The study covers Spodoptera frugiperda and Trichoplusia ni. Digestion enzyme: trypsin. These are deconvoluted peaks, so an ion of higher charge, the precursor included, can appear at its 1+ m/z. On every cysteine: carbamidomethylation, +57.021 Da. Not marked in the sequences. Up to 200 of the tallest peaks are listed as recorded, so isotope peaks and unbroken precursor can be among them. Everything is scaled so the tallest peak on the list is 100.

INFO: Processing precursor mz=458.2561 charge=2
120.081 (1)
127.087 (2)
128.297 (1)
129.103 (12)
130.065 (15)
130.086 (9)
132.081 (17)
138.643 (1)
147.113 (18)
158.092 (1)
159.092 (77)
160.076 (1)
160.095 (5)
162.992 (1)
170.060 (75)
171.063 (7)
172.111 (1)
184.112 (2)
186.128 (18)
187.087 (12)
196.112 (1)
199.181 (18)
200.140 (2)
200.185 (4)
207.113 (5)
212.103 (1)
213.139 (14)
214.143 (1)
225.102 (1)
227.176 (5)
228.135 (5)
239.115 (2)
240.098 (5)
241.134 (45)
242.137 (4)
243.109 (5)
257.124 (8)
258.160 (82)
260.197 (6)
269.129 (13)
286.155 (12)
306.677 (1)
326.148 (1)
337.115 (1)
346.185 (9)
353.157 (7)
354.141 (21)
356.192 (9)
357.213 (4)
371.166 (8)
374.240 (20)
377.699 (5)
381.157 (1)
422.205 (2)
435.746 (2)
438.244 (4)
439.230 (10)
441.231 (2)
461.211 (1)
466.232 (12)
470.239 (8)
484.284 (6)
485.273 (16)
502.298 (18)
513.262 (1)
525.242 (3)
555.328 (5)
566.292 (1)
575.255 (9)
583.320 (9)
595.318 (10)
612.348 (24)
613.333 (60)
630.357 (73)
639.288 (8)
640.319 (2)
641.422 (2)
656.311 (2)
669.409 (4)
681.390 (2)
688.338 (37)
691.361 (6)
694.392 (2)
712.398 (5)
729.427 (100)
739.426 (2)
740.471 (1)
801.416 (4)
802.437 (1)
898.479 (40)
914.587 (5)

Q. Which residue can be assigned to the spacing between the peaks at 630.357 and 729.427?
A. Here the gap is 99.070, a match for valine (V) with its residue mass of 99.068.

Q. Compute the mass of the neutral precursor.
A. Taking the proton mass 1.00728 off the m/z and then multiplying by 2 gives 914.498 Da.

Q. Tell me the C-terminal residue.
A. The residue is lysine (K).

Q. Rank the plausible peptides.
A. WVQQNIK
Assignment confidence: confident, 99%
Alternative assignments: none found

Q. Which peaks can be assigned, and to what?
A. 729.43 is y6; 258.16 is a2; 159.09 is Imm-W; 630.36 is y5; 613.33 is y5-NH3; 374.24 is y3; 147.11 is y1; 502.30 is y4; 485.27 is y4-NH3; 129.10 is y1-H2O; 286.16 is b2; 356.19 is VQQ internal; 130.09 is y1-NH3; 257.12 is QQ internal; 371.17 is QQN internal; 639.29 is b5-NH3; 470.24 is VQQN internal; 260.20 is y2; 484.28 is y4-H2O; 228.14 is VQ internal; 243.11 is QN internal; 712.40 is y6-NH3; 160.10 is Imm-W iso1; 357.21 is y3-NH3; 525.24 is b4-NH3; 200.14 is VQ-CO internal; 656.31 is b5

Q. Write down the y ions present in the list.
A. y1, y2, y3, y4, y5 and y6.

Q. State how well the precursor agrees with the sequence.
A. The deviation from the calculated m/z of 458.2560 is +0.3 ppm.

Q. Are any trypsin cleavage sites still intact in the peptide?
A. None.